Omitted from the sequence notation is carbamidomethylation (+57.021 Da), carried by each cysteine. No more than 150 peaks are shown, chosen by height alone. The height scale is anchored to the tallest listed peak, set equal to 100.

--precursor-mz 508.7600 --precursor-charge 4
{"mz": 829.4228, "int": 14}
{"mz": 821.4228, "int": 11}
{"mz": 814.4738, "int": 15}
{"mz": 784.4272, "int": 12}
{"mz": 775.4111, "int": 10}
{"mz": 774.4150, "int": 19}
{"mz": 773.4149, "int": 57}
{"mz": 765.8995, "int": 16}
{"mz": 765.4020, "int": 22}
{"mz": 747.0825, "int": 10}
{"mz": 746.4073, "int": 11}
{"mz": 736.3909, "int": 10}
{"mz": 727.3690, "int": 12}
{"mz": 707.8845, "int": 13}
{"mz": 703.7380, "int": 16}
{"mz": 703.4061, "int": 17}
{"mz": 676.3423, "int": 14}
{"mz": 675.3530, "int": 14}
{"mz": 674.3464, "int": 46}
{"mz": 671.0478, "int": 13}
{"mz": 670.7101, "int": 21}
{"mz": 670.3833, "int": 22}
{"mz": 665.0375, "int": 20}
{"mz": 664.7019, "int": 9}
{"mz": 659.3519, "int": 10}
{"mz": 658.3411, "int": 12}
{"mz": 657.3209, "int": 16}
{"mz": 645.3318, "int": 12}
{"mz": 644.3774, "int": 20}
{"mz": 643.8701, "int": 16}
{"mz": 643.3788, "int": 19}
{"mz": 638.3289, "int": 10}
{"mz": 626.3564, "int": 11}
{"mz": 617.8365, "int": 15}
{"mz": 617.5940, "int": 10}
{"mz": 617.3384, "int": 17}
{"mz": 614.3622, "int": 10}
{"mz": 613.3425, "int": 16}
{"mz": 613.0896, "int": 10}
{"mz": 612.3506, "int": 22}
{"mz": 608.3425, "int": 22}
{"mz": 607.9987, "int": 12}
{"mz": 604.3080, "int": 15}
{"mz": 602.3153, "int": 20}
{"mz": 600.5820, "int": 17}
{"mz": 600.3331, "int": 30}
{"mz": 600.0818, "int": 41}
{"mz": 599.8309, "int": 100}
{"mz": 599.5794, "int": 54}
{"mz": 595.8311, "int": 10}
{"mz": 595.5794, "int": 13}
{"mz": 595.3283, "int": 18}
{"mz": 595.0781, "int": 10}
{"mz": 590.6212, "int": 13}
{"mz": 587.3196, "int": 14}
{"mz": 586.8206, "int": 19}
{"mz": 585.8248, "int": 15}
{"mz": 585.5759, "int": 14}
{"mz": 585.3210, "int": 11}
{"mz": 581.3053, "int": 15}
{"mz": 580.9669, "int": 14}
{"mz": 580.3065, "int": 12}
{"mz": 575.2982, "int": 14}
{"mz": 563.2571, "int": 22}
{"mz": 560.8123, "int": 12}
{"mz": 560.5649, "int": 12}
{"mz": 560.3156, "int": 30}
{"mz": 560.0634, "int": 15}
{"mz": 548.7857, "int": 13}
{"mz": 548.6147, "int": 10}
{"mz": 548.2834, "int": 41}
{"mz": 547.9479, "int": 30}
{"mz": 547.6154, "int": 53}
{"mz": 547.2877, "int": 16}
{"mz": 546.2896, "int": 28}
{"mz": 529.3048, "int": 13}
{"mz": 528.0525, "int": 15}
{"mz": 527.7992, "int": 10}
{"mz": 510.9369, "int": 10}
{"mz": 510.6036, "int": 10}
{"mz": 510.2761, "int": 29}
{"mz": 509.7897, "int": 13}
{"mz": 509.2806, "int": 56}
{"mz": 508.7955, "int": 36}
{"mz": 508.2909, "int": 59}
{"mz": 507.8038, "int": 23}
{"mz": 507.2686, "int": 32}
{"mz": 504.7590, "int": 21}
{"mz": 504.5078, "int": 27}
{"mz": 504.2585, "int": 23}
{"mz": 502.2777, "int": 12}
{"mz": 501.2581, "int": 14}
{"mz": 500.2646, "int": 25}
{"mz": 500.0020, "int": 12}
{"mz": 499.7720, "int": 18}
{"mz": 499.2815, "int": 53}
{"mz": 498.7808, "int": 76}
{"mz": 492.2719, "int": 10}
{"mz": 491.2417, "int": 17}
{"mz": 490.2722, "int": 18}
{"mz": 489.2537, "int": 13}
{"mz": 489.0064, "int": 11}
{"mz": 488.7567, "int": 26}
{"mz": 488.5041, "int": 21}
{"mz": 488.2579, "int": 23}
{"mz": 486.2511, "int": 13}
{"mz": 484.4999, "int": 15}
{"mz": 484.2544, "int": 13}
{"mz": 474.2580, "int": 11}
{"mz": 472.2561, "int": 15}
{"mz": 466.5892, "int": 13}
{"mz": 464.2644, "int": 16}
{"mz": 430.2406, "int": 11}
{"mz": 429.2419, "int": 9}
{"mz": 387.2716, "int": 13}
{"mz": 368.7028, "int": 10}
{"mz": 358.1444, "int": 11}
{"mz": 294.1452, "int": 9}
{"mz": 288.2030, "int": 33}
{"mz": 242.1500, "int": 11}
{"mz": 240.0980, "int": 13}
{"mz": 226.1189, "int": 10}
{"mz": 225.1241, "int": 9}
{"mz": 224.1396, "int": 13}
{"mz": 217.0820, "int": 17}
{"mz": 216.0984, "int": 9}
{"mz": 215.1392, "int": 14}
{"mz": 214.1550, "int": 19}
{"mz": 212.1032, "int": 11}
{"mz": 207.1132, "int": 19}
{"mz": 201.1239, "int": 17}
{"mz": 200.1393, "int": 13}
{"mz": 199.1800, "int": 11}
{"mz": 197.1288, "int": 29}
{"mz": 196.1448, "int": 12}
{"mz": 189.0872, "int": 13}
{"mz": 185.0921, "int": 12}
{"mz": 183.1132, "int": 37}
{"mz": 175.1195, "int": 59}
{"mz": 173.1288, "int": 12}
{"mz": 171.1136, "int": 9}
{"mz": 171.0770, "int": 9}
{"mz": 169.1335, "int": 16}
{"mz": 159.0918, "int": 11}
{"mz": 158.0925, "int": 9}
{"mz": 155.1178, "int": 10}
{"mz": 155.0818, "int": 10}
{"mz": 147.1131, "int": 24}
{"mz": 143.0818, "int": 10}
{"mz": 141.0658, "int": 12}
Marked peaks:
175.1195 y1+
773.4149 y6+
288.2030 y2+
504.5078 precursor-NH3++++
504.2585 precursor-H2O++++
765.4020 y12++
504.7590 precursor-NH3++++ isotope
644.3774 y5+
774.4150 y6+ isotope
586.8206 y9++
765.8995 y12++ isotope
472.2561 y11+++
829.4228 y13++
587.3196 y9++ isotope
200.1393 a2+
529.3048 y8++
387.2716 y3+
707.8845 y11++
358.1444 b3-NH3+
626.3564 y5-H2O+
510.6036 y12+++
510.9369 y12+++ isotope
158.0925 y1-NH3+
429.2419 y10+++
Interpretation: QVM(+15.99)QDELDRKEEQVLR (99%)
Mods: oxidation on M3; Elemental formula: C83H142N26O31S; Theoretical neutral mass: 2031.0055 Da; Share of listed intensity explained: 17%; Backbone bonds with an ion: 11 of 15; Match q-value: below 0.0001; Source protein: Unconventional myosin-Va (MYO5A, Q9Y4I1); Protein's organism: Homo sapiens; Residues whose order the peaks leave open: Q1-M3, R9-K10, E12-Q13

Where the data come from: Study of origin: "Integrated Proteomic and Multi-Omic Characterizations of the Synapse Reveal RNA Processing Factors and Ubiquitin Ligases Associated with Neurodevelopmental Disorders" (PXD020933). The study covers Homo sapiens and Mus musculus. Sample details: strain: hiPSC-derived induced neurons; material: induced neurons; time: 3 weeks; extract: postsynaptic density fraction. Digestion protease: trypsin. The mass spectrometer used was Q Exactive, with HCD as the fragmentation method.